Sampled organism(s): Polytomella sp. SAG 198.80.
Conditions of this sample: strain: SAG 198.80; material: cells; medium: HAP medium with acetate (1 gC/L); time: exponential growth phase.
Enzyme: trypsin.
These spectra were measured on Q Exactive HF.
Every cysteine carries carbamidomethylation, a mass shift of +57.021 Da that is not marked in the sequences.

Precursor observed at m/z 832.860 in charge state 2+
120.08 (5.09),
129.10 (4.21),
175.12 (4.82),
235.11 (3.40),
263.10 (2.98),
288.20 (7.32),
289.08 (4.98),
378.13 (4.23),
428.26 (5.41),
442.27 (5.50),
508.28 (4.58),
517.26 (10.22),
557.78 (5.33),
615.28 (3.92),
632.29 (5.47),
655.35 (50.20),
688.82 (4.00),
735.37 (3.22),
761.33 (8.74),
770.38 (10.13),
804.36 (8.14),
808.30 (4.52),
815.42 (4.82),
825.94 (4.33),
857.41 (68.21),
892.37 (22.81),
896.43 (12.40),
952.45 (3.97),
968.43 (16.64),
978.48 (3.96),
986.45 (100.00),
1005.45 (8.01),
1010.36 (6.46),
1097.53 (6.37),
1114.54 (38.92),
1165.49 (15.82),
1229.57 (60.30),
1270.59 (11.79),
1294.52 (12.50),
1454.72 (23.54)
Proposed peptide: [Acetyl]-MDFDKESDFGYIR
Est. probability: 0.99
Mods: acetylation on the N-terminus
Elemental formula: C74H105N17O25S
Monoisotopic mass: 1663.7188 Da
Share of listed intensity explained: 69%
Protein match: H(+)-transporting two-sector ATPase (PPAR00522_LOCUS7494, A0A6U0VAK8)
Observed mass: 1663.705 Da
Interpreted peaks:
ion	m/z
y1+ +R	175.12
y2+ +I	288.20
y4+ +GY	508.28
y5+ +F	655.35
y6+ +D	770.38
y7+ +S	857.41
y8+ +E	986.45
y9+ +K	1114.54
y9++	557.78
y10+ +D	1229.57
y11++ +F	688.82
b2+ +[Acetyl]-MD	289.08
b8+	1010.36
y8-H2O+	968.43
y9-NH3+	1097.53
internal DF-CO	235.11
internal DF	263.10
internal DFD	378.13
F immonium	120.08